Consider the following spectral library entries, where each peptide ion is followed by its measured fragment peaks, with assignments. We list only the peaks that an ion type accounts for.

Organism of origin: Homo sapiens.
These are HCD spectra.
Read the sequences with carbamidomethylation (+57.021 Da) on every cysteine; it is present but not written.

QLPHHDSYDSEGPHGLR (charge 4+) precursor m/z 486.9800
m/z=110.072, intensity=303, ion=imm H
m/z=136.076, intensity=210, ion=imm Y
m/z=175.119, intensity=146, ion=y1
m/z=207.124, intensity=132, ion=internal PH-CO
m/z=214.155, intensity=394, ion=a2
m/z=224.139, intensity=190, ion=b2-H2O
m/z=235.119, intensity=388, ion=internal PH
m/z=241.645, intensity=159, ion=y4++
m/z=253.093, intensity=142, ion=internal HD
m/z=288.203, intensity=98, ion=y2
m/z=290.171, intensity=163, ion=y5++
m/z=298.159, intensity=71, ion=b5-H2O++
m/z=318.682, intensity=410, ion=y6++
m/z=345.224, intensity=375, ion=y3
m/z=355.672, intensity=109, ion=b6-H2O++
m/z=356.167, intensity=116, ion=b6-NH3++
m/z=372.178, intensity=56, ion=internal PHH
m/z=399.683, intensity=68, ion=b7-NH3++
m/z=426.718, intensity=249, ion=y8++
m/z=458.256, intensity=114, ion=b4-H2O
m/z=482.284, intensity=184, ion=y4
m/z=482.476, intensity=699, ion=p-H2O++++
m/z=482.726, intensity=1000, ion=p-NH3++++
m/z=482.976, intensity=762, ion=p-NH3++++ M+1
m/z=484.234, intensity=295, ion=y9++
m/z=490.550, intensity=321, ion=y13+++
m/z=536.238, intensity=359, ion=y14+++
m/z=538.235, intensity=55, ion=b9-H2O++
m/z=538.726, intensity=120, ion=b9-NH3++
m/z=565.769, intensity=154, ion=y10++
m/z=568.587, intensity=430, ion=y15+++
m/z=579.336, intensity=211, ion=y5
m/z=606.285, intensity=64, ion=y16+++
m/z=609.278, intensity=151, ion=y11++
m/z=636.358, intensity=365, ion=y6
m/z=666.793, intensity=155, ion=y12++
m/z=726.319, intensity=68, ion=y13-H2O++
m/z=726.818, intensity=72, ion=y13-NH3++
m/z=735.324, intensity=398, ion=y13++
m/z=765.399, intensity=89, ion=y7
m/z=967.461, intensity=107, ion=y9
Est. probability: 99%

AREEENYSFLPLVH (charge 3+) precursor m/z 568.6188
m/z=110.072, intensity=86, ion=imm H
m/z=120.081, intensity=244, ion=imm F
m/z=136.076, intensity=493, ion=imm Y
m/z=156.077, intensity=415, ion=y1
m/z=183.150, intensity=61, ion=internal LP-CO
m/z=211.119, intensity=31, ion=b2-NH3
m/z=211.144, intensity=156, ion=internal LP
m/z=228.146, intensity=29, ion=b2
m/z=233.093, intensity=30, ion=internal YS-H2O
m/z=233.144, intensity=23, ion=y4++
m/z=233.165, intensity=78, ion=internal FL-CO
m/z=235.108, intensity=83, ion=b4-NH3++
m/z=237.136, intensity=32, ion=y2-H2O
m/z=250.119, intensity=44, ion=internal NY-CO
m/z=251.102, intensity=24, ion=internal YS
m/z=255.146, intensity=237, ion=y2
m/z=261.161, intensity=37, ion=internal FL
m/z=278.114, intensity=24, ion=internal NY
m/z=310.213, intensity=134, ion=internal PLV
m/z=368.229, intensity=38, ion=y3
m/z=423.301, intensity=47, ion=internal LPLV
m/z=438.184, intensity=21, ion=b7-NH3++
m/z=446.696, intensity=43, ion=b7++
m/z=447.273, intensity=40, ion=y4-H2O
m/z=465.283, intensity=1000, ion=y4
m/z=471.296, intensity=32, ion=internal FLPL
m/z=481.207, intensity=25, ion=b8-H2O++
m/z=481.700, intensity=39, ion=b8-NH3++
m/z=486.232, intensity=63, ion=b4
m/z=578.368, intensity=278, ion=y5
m/z=615.275, intensity=133, ion=b5
m/z=712.299, intensity=26, ion=b6-NH3
m/z=725.436, intensity=254, ion=y6
m/z=729.318, intensity=485, ion=b6
m/z=812.469, intensity=193, ion=y7
m/z=864.389, intensity=58, ion=a7
m/z=892.384, intensity=153, ion=b7
m/z=961.403, intensity=101, ion=b8-H2O
m/z=979.413, intensity=78, ion=b8
m/z=1109.454, intensity=50, ion=b9-NH3
m/z=1126.485, intensity=105, ion=b9
Est. probability: 99%

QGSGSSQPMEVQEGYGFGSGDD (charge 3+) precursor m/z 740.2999
m/z=101.071, intensity=253, ion=a1
m/z=102.055, intensity=220, ion=imm E
m/z=120.081, intensity=828, ion=imm F
m/z=127.050, intensity=113, ion=internal GS-H2O
m/z=134.045, intensity=776, ion=y1
m/z=136.076, intensity=824, ion=imm Y
m/z=145.061, intensity=347, ion=internal GS
m/z=173.056, intensity=493, ion=internal GD
m/z=201.106, intensity=109, ion=internal PM-CO
m/z=205.097, intensity=138, ion=internal GF
m/z=228.134, intensity=157, ion=internal VQ
m/z=229.101, intensity=168, ion=internal PM
m/z=231.061, intensity=148, ion=y2-H2O
m/z=249.072, intensity=726, ion=y2
m/z=258.109, intensity=179, ion=internal QE
m/z=260.087, intensity=353, ion=internal SGD
m/z=278.114, intensity=123, ion=internal GYG
m/z=288.082, intensity=153, ion=y3-H2O
m/z=306.093, intensity=437, ion=y3
m/z=313.114, intensity=136, ion=b4-NH3
m/z=315.131, intensity=198, ion=internal QEG
m/z=317.109, intensity=504, ion=internal GSGD
m/z=349.151, intensity=112, ion=internal GFGS
m/z=358.143, intensity=589, ion=internal PME
m/z=393.125, intensity=255, ion=y4
m/z=400.146, intensity=221, ion=b5-NH3
m/z=417.172, intensity=102, ion=b5
m/z=432.136, intensity=353, ion=y5-H2O
m/z=450.147, intensity=555, ion=y5
m/z=457.212, intensity=154, ion=internal PMEV
m/z=486.196, intensity=196, ion=b6-H2O
m/z=585.271, intensity=177, ion=internal PMEVQ
m/z=597.216, intensity=352, ion=y6
m/z=614.253, intensity=561, ion=b7-H2O
m/z=632.264, intensity=1000, ion=b7
m/z=636.226, intensity=112, ion=y7-H2O
m/z=654.237, intensity=339, ion=y7
m/z=714.313, intensity=210, ion=internal PMEVQE
m/z=860.356, intensity=198, ion=b9
m/z=971.390, intensity=125, ion=b10-H2O
m/z=972.381, intensity=129, ion=b10-NH3
m/z=989.399, intensity=491, ion=b10
m/z=1070.453, intensity=109, ion=b11-H2O
m/z=1088.468, intensity=290, ion=b11
m/z=1131.420, intensity=131, ion=y11
m/z=1402.597, intensity=179, ion=b14
Est. probability: 99%

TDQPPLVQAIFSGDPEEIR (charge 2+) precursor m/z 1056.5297
m/z=175.119, intensity=164, ion=y1
m/z=183.149, intensity=37, ion=internal PL-CO
m/z=211.144, intensity=44, ion=internal PL
m/z=226.118, intensity=144, ion=internal QP
m/z=228.134, intensity=53, ion=internal VQ
m/z=288.201, intensity=62, ion=y2
m/z=308.196, intensity=64, ion=internal PPL
m/z=341.218, intensity=39, ion=internal LVQ
m/z=345.137, intensity=63, ion=b3
m/z=407.262, intensity=134, ion=internal PPLV
m/z=417.243, intensity=35, ion=y3
m/z=606.362, intensity=47, ion=internal PPLVQA
m/z=643.339, intensity=1000, ion=y5
m/z=652.331, intensity=39, ion=b6
m/z=884.464, intensity=470, ion=y16++
m/z=902.423, intensity=77, ion=y8
m/z=1049.484, intensity=188, ion=y9
m/z=1162.571, intensity=168, ion=y10
m/z=1233.608, intensity=199, ion=y11
m/z=1361.648, intensity=257, ion=y12
m/z=1460.746, intensity=56, ion=y13
m/z=1573.840, intensity=52, ion=y14
m/z=1670.860, intensity=184, ion=y15
Est. probability: 99%

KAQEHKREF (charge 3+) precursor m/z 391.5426
m/z=102.054, intensity=42, ion=imm E
m/z=110.071, intensity=181, ion=imm H
m/z=120.081, intensity=198, ion=imm F
m/z=166.086, intensity=81, ion=y1
m/z=200.103, intensity=97, ion=internal AQ
m/z=311.171, intensity=41, ion=b3-NH3
m/z=329.142, intensity=29, ion=internal AQE
m/z=358.695, intensity=206, ion=y5++
m/z=385.868, intensity=710, ion=p-NH3+++
m/z=414.213, intensity=39, ion=y6-H2O++
m/z=423.216, intensity=51, ion=y6++
m/z=440.217, intensity=57, ion=b4-NH3
m/z=451.229, intensity=124, ion=y3
m/z=478.242, intensity=71, ion=y7-H2O++
m/z=478.734, intensity=167, ion=y7-NH3++
m/z=513.759, intensity=92, ion=y8-H2O++
m/z=514.253, intensity=78, ion=y8-NH3++
m/z=522.764, intensity=1000, ion=y8++
m/z=579.324, intensity=246, ion=y4
m/z=594.298, intensity=27, ion=b5
m/z=716.382, intensity=146, ion=y5
m/z=845.428, intensity=199, ion=y6
Est. probability: 99%